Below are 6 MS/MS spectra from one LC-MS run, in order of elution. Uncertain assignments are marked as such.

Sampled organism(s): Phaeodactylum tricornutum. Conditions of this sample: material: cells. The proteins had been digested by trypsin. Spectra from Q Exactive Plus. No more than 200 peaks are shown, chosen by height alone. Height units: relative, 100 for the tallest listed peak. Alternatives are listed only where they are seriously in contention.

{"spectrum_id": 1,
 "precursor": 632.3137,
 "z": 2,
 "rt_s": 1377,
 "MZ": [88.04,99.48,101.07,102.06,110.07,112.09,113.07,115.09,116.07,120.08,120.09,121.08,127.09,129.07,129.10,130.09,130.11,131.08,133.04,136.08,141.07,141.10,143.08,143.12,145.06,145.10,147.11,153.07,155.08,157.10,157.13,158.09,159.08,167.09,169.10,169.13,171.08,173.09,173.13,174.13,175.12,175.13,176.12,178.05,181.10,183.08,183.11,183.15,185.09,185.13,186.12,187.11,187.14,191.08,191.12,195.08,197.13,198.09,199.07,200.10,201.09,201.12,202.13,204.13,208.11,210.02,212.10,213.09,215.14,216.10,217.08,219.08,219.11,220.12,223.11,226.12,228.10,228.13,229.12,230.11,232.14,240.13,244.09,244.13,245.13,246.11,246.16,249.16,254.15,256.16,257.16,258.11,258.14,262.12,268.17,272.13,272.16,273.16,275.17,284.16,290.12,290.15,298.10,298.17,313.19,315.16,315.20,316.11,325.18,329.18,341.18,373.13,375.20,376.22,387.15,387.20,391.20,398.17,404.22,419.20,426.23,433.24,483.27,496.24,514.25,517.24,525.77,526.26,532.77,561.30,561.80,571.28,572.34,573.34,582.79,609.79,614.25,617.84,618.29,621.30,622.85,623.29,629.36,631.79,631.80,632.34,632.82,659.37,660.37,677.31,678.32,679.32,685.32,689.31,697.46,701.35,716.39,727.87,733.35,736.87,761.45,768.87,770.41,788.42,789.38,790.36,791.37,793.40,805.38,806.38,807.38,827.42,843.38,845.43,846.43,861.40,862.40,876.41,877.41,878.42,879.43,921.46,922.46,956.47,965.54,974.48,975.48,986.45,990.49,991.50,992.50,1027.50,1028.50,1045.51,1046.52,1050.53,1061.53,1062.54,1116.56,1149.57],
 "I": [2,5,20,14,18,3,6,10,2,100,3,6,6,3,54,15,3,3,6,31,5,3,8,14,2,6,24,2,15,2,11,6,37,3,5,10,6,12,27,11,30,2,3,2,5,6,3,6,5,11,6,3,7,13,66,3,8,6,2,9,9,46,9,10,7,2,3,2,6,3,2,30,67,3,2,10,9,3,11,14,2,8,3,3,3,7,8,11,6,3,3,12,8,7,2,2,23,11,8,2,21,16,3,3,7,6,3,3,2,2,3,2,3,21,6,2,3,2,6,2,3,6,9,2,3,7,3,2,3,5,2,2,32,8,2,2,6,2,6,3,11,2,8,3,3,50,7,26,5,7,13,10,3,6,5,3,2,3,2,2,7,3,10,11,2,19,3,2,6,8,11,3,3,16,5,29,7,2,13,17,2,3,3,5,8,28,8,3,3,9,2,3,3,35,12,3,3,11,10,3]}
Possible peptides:
1. FAAE(+57.02)ESPVTQK (40%)
2. FAAEE(+57.02)SPVTQK (35%)
Fragment assignments under the best match:
- Imm-Q, 101.07
- Imm-E, 102.06
- Imm-F, 120.08
- Imm-F 13C, 121.08
- y1-H2O, 129.10
- y1-NH3, 130.09
- y1-H2O 13C, 130.11
- y1, 147.11
- a2, 191.12
- b2, 219.11
- b2 13C, 220.12
- y2-H2O, 257.16
- y2-NH3, 258.14
- y2, 275.17
- internal SPV, 284.16
- b3, 290.15
- internal PVT, 298.17
- internal VTQ, 329.18
- y3, 376.22
- internal AE(+57.02)E, 387.15
- internal PVTQ, 426.23
- y9-H2O(2+), 514.25
- y5, 572.34
- y5 13C, 573.34
- y6, 659.37
- y6 13C, 660.37
- y7-H2O, 770.41
- y7, 788.42
- y8-H2O, 956.47
- y8, 974.48
- y8 13C, 975.48
- y9-H2O, 1027.50
- y9-H2O 13C, 1028.50
- y9, 1045.51
- y9 13C, 1046.52
- y10, 1116.56

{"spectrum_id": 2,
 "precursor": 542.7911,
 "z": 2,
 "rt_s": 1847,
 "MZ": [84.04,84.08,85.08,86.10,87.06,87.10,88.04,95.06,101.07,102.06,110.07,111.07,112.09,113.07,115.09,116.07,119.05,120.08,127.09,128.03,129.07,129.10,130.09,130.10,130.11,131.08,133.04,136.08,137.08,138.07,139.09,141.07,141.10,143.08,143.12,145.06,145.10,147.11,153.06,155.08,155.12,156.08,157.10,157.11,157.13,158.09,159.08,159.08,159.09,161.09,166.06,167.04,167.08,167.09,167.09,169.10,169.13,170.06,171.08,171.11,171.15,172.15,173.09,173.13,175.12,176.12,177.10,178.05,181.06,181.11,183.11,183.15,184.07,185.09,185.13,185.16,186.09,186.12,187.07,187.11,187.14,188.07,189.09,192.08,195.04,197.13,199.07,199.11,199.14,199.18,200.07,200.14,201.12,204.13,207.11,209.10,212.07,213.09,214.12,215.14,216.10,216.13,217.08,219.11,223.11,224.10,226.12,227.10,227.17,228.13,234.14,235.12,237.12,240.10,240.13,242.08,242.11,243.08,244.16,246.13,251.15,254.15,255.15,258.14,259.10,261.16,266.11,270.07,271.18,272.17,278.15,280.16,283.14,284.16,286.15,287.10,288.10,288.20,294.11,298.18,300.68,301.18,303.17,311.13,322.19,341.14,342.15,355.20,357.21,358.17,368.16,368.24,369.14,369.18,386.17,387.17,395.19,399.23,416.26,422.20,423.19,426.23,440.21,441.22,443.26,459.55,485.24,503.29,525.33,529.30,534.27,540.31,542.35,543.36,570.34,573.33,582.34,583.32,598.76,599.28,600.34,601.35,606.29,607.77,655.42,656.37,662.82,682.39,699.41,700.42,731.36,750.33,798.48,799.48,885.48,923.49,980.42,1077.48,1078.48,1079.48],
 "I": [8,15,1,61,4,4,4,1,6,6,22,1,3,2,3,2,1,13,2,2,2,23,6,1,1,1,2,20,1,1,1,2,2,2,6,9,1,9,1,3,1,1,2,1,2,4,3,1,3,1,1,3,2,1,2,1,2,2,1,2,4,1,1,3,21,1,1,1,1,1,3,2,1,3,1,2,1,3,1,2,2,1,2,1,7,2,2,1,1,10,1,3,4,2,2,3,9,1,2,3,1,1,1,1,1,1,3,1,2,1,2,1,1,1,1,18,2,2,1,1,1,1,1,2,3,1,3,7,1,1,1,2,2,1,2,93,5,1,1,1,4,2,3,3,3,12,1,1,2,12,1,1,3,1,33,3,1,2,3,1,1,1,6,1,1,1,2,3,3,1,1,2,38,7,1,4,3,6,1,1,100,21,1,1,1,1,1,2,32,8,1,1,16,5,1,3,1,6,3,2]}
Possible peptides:
1. (+57.02)-DNVVPSLGAR (45%)
2. D(+57.02)NVVPSLGAR (25%)
Fragment assignments under the best match:
- Imm-L/I, 86.10
- Imm-N, 87.06
- Imm-L/I 13C, 87.10
- Imm-D, 88.04
- internal GA-CO, 101.07
- Imm-R-NH3, 112.09
- internal GA, 129.07
- internal LG-CO, 143.12
- a1, 145.06
- internal PS-CO, 157.10
- y1-H2O, 157.11
- y1-NH3, 158.09
- internal PS-H2O, 167.08
- internal VP-CO, 169.13
- internal LG, 171.11
- internal VV-CO, 171.15
- internal VV-CO 13C, 172.15
- internal SL-CO, 173.13
- y1, 175.12
- y1 13C, 176.12
- internal SL-H2O, 183.11
- internal PS, 185.09
- internal NV-CO, 186.12
- internal VP, 197.13
- internal VV, 199.14
- internal SL, 201.12
- internal NV, 214.12
- internal SLG-H2O, 240.13
- internal SLG, 258.14
- a2, 259.10
- b2-NH3, 270.07
- internal PSL-H2O, 280.16
- internal VPS, 284.16
- y3-NH3, 286.15
- b2, 287.10
- b2 13C, 288.10
- internal PSL, 298.18
- y6(2+), 300.68
- y6(2+) 13C, 301.18
- y3, 303.17
- internal PSLG, 355.20
- a3, 358.17
- b3-H2O, 368.16
- b3-NH3, 369.14
- b3, 386.17
- b3 13C, 387.17
- y4-NH3, 399.23
- y4, 416.26
- internal PSLGA, 426.23
- b4, 485.24
- y5, 503.29
- y6-H2O, 582.34
- y6-NH3, 583.32
- y6, 600.34
- y6 13C, 601.35
- y7-NH3, 682.39
- y7, 699.41
- y7 13C, 700.42
- y8, 798.48
- y8 13C, 799.48

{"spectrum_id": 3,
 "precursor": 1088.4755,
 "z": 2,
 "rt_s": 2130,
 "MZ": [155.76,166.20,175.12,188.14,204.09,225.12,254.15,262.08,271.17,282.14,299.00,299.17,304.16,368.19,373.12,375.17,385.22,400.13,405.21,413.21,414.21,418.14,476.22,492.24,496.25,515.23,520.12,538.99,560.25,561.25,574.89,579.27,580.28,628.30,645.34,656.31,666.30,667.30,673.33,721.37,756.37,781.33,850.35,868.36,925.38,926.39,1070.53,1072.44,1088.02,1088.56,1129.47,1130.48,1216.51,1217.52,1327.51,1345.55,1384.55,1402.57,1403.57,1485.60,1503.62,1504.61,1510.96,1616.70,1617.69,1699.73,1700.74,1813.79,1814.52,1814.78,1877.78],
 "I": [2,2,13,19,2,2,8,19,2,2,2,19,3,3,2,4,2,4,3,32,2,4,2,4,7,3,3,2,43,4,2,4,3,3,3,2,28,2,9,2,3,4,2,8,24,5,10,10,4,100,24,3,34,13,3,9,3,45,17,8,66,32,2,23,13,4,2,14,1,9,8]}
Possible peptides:
1. (+57.02)-LQNM(+15.99)ITGESGFGSDSSSTER (65%)
Fragment assignments:
- y1, 175.12
- internal NM(+15.99), 262.08
- a2, 271.17
- b2-NH3, 282.14
- b2, 299.17
- y2, 304.16
- internal NM(+15.99)I, 375.17
- a3, 385.22
- y3, 405.21
- b3, 413.21
- b3 13C, 414.21
- internal NM(+15.99)IT, 476.22
- y4, 492.24
- b4-CH4SO, 496.25
- b4, 560.25
- b4 13C, 561.25
- y5, 579.27
- b5-NH3, 656.31
- y6, 666.30
- y6 13C, 667.30
- b5, 673.33
- b6-H2O, 756.37
- y7, 781.33
- y8-H2O, 850.35
- y8, 868.36
- y9, 925.38
- y9 13C, 926.39
- y10, 1072.44
- y11, 1129.47
- y11 13C, 1130.48
- y12, 1216.51
- y13, 1345.55
- y14-H2O, 1384.55
- y14, 1402.57
- y14 13C, 1403.57
- y15-H2O, 1485.60
- y15, 1503.62
- y15 13C, 1504.61
- y16, 1616.70
- y16 13C, 1617.69
- y17-CH4SO, 1699.73
- y17-CH4SO 13C, 1700.74
- y18, 1877.78

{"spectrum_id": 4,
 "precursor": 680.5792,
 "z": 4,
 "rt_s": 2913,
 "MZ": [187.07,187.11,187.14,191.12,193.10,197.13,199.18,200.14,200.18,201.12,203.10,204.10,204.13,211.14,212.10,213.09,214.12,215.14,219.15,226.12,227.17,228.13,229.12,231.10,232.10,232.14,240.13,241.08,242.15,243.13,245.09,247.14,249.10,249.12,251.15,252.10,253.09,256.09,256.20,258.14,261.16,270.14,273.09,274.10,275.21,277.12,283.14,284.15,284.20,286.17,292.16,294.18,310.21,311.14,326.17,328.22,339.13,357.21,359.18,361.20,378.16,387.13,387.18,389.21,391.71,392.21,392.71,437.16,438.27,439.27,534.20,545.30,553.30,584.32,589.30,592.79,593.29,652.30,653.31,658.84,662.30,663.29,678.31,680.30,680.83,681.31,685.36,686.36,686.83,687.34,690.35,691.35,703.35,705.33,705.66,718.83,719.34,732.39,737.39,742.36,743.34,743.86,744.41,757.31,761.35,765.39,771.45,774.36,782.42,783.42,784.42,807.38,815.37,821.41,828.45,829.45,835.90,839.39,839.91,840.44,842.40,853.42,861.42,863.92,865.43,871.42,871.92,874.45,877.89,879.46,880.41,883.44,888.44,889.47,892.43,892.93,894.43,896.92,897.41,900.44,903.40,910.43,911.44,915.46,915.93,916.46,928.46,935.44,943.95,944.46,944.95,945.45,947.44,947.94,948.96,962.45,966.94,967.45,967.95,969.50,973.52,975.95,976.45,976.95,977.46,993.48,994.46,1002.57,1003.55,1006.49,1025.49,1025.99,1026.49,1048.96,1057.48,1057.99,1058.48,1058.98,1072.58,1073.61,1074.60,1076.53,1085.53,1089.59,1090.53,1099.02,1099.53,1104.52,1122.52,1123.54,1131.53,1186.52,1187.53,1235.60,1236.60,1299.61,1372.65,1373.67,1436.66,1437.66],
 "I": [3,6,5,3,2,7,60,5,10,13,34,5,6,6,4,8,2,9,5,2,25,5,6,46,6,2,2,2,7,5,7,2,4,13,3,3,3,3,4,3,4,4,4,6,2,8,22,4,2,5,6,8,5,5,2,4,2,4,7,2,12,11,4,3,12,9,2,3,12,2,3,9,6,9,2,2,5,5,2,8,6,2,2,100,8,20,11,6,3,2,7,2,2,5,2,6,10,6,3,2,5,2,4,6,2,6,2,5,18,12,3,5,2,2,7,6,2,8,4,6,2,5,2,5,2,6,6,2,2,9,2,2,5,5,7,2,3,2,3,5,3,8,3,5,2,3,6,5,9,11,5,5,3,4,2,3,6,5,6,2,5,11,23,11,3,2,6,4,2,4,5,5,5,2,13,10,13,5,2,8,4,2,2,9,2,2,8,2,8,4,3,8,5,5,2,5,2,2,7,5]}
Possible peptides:
1. LLTEFYGTDIQHIEM(+15.99)GYHDYKK at M+2 (95%)
Formula: C124H181N29O38S
Monoisotopic mass: 2716.2843 Da
Intensity explained: 29%
Taxon: Phaeodactylum tricornutum
Stretches of unproven order: E4-F5, D9-Q11
Fragment assignments:
- a2, 199.18
- a2 13C, 200.18
- b2, 227.17
- internal GTD-H2O, 256.09
- internal GTD, 274.10
- y2, 275.21
- b3-H2O, 310.21
- b3, 328.22
- internal TEF, 378.16
- internal YGTD, 437.16
- y3, 438.27
- y4, 553.30
- y5, 690.35
- y5 13C, 691.35
- y17(3+), 705.33
- y17(3+) 13C, 705.66
- y11(2+), 718.83
- y11(2+) 13C, 719.34
- y12-NH3(2+), 774.36
- y6, 853.42
- y7-H2O, 892.43
- y14(2+), 896.92
- y7, 910.43
- y7 13C, 911.44
- y16-CH4SO(2+), 943.95
- y16-CH4SO(2+) 13C, 944.46
- y16-CH4SO(2+) 13C2, 944.95
- y16-CH4SO(2+) 13C3, 945.45
- y15(2+), 947.44
- y15(2+) 13C, 947.94
- y16-H2O(2+), 966.94
- y16-H2O(2+) 13C, 967.45
- y16-H2O(2+) 13C2, 967.95
- y16(2+), 975.95
- y16(2+) 13C, 976.45
- y16(2+) 13C2, 976.95
- y8-CH4SO, 993.48
- y17-NH3(2+), 1048.96
- y8, 1057.48
- y8 13C, 1058.48
- y18-NH3(2+), 1122.52
- b19-H2O(2+), 1131.53
- y9, 1186.52
- y9 13C, 1187.53
- y10, 1299.61
- y11, 1436.66
- y11 13C, 1437.66

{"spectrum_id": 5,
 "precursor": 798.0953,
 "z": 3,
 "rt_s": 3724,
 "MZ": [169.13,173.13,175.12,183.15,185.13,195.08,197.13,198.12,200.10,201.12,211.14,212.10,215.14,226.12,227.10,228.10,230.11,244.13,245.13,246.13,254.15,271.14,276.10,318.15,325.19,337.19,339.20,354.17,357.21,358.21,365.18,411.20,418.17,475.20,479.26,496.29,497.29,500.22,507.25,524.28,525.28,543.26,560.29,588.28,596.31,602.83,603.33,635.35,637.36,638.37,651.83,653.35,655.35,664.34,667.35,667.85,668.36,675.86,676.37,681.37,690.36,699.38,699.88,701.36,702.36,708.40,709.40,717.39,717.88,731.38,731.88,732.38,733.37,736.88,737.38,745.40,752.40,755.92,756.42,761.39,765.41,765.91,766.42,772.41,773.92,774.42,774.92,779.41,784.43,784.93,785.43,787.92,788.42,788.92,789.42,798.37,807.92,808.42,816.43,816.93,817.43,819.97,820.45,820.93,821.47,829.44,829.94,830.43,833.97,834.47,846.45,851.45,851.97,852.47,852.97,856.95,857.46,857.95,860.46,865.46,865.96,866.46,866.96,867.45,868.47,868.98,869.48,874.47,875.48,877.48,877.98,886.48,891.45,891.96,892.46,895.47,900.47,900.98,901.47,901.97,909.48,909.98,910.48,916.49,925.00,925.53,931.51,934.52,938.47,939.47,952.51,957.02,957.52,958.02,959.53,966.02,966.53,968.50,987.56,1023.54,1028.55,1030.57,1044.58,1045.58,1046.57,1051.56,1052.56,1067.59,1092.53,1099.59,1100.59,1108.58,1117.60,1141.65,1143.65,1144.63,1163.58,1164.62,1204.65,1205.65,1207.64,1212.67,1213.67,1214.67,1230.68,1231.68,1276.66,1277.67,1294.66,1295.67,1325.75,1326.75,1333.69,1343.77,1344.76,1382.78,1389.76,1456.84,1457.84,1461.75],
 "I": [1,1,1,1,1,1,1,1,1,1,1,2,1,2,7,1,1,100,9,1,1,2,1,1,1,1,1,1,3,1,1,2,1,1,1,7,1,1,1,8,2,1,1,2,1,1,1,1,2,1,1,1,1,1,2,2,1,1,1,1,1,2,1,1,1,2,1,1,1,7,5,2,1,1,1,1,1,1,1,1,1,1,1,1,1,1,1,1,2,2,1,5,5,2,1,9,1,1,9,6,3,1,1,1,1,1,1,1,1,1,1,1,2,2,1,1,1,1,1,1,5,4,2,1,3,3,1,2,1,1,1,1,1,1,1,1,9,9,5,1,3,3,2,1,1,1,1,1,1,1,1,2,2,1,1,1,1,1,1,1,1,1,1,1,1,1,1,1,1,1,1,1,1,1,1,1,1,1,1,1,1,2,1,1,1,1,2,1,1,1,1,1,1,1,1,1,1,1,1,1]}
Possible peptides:
1. AAQM(+15.99)GILALMVH(+57.02)EQLGVSLLPQ (20%)
2. AAQM(+15.99)GILALMVHE(+57.02)QLGVSLLPQ (10%)
3. AAQM(+15.99)GILALM(+57.02)VHEQLGVSLLPQ (5%)
Fragment assignments under the best match:
- internal SL-CO, 173.13
- internal LP-CO, 183.15
- internal LA, 185.13
- internal AQ, 200.10
- internal SL, 201.12
- internal LP, 211.14
- y2-H2O, 226.12
- y2-NH3, 227.10
- y2-NH3 13C, 228.10
- y2, 244.13
- internal LM, 245.13
- internal LM 13C, 246.13
- b3, 271.14
- internal QM(+15.99), 276.10
- internal M(+15.99)GI, 318.15
- y3-H2O, 339.20
- b4-CH4SO, 354.17
- y3, 357.21
- y3 13C, 358.21
- b5-CH4SO, 411.20
- b4, 418.17
- b5, 475.20
- b6-CH4SO, 524.28
- b6-CH4SO 13C, 525.28
- a6, 560.29
- b6, 588.28
- b7-CH4SO, 637.36
- b7-CH4SO 13C, 638.37
- b7, 701.36
- b7 13C, 702.36
- b8-CH4SO, 708.40
- b8-CH4SO 13C, 709.40
- y13-H2O(2+), 745.40
- b8, 772.41
- y15(2+), 846.45
- y17(2+), 959.53

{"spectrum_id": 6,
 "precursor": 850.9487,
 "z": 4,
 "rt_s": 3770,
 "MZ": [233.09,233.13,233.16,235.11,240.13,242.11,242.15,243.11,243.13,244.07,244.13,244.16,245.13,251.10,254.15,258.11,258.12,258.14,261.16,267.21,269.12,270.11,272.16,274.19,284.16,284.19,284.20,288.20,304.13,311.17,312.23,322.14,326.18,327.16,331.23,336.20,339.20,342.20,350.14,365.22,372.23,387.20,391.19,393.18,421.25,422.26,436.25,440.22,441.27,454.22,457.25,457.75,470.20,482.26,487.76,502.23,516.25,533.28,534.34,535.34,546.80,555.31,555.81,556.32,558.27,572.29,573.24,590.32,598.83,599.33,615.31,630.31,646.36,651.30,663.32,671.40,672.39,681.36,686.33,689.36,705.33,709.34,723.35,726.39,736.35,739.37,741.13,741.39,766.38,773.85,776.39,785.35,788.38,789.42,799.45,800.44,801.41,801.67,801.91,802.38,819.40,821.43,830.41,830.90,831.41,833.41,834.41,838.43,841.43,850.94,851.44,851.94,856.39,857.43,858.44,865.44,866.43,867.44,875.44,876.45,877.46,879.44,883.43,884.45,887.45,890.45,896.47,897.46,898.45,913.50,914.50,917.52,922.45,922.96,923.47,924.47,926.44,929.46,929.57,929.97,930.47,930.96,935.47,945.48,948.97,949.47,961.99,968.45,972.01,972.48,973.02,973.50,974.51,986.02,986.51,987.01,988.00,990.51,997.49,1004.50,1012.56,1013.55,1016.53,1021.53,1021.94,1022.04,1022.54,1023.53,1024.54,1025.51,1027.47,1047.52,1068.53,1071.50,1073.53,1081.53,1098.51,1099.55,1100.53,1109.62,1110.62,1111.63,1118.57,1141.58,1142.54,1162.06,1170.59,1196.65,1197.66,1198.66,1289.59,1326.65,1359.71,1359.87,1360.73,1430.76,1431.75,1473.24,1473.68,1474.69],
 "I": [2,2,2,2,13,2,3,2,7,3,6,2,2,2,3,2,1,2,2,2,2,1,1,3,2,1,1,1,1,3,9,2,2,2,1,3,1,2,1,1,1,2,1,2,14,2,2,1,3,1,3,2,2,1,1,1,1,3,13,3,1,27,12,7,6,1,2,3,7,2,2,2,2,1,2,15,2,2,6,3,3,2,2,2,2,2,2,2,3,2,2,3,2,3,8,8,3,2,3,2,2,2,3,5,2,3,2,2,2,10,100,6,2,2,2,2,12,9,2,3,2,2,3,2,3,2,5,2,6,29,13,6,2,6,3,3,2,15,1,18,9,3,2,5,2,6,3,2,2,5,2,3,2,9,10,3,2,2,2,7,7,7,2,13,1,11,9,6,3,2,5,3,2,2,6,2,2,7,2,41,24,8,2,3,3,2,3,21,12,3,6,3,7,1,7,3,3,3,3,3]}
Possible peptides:
1. VVLEKFDIELAH(+57.02)GGYELAYSPVNQHIFVR (20%)
2. VVLEKFD(+57.02)IELAHGGYELAYSPVNQHIFVR (10%)
3. VVLEKFDIE(+57.02)LAHGGYELAYSPVNQHIFVR (10%)
4. VVLEKFDIELAHGGYE(+57.02)LAYSPVNQHIFVR (10%)
Fragment assignments under the best match:
- internal YS-H2O, 233.09
- internal IF-CO, 233.16
- internal AY, 235.11
- internal EK-H2O, 240.13
- internal NQ, 243.11
- internal LE, 243.13
- internal YS, 251.10
- internal EK, 258.14
- internal IF, 261.16
- y2, 274.19
- internal SPV, 284.16
- internal AYS-H2O, 304.13
- internal PVN, 311.17
- b3, 312.23
- internal AYS, 322.14
- y5(2+), 336.20
- internal VLE, 342.20
- internal KFD, 391.19
- y3, 421.25
- y3 13C, 422.26
- b4, 441.27
- y7(2+), 457.25
- y7(2+) 13C, 457.75
- y4, 534.34
- y4 13C, 535.34
- y9-NH3(2+), 546.80
- y9(2+), 555.31
- y9(2+) 13C, 555.81
- y9(2+) 13C2, 556.32
- y10-NH3(2+), 590.32
- y10(2+), 598.83
- y10(2+) 13C, 599.33
- y5, 671.40
- b18(3+), 681.36
- b12(2+), 726.39
- y6, 799.45
- y27(4+), 801.41
- y27(4+) 13C, 801.67
- prec(4+), 850.94
- y22(3+), 857.43
- y7-NH3, 896.47
- y7, 913.50
- y7 13C, 914.50
- b16(2+), 929.46
- b16(2+) 13C, 929.97
- b16(2+) 13C2, 930.47
- b17(2+), 986.02
- y8, 1012.56
- b18(2+), 1021.53
- b18(2+) 13C, 1022.04
- b18(2+) 13C2, 1022.54
- y19-NH3(2+), 1099.55
- y9, 1109.62
- y9 13C, 1110.62
- y9 13C2, 1111.63
- y10, 1196.65
- y11, 1359.71
- y12, 1430.76
- y12 13C, 1431.75